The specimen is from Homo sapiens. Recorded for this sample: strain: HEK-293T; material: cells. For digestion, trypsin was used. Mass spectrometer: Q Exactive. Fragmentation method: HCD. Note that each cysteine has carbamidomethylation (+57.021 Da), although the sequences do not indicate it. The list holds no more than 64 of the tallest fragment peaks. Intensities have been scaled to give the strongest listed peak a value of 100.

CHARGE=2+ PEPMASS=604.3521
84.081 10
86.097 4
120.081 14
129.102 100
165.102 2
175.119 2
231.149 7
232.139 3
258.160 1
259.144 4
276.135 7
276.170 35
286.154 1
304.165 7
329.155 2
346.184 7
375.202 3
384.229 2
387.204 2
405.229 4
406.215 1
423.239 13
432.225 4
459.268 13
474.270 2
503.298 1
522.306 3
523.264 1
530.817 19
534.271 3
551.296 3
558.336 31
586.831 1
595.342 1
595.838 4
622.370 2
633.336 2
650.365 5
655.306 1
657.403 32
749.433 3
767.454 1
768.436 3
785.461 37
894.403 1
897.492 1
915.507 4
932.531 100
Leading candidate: FKFQVVINGR - 99%
Mods: none
Chemical formula: C57H90N16O13
Calculated mass: 1206.6873 Da
Mass error: +1.9 ppm
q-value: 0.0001
Stretches of unproven order: none
What each peak is: 932.531 [y8], 785.461 [y7], 276.170 [b2], 657.403 [y6], 558.336 [y5], 530.817 [y9++], 120.081 [imm. F], 423.239 [b3], 459.268 [y4], 84.081 [imm. K-NH3], 346.184 [y3], 276.135 [internal FQ], 650.365 [b5], 259.144 [b2-NH3], 86.097 [imm. L/I], 915.507 [y8-NH3], 405.229 [b3-H2O], 595.838 [prec-NH3++], 768.436 [y7-NH3], 551.296 [b4], 375.202 [internal FQV], 749.433 [b6], 522.306 [y9-NH3++], 232.139 [y2], 534.271 [b4-NH3], 175.119 [y1], 633.336 [b5-NH3], 622.370 [a5], 474.270 [internal FQVV], 329.155 [y3-NH3], 503.298 [internal KFQV], 406.215 [b3-NH3], 595.342 [prec-H2O++], 258.160 [b2-H2O]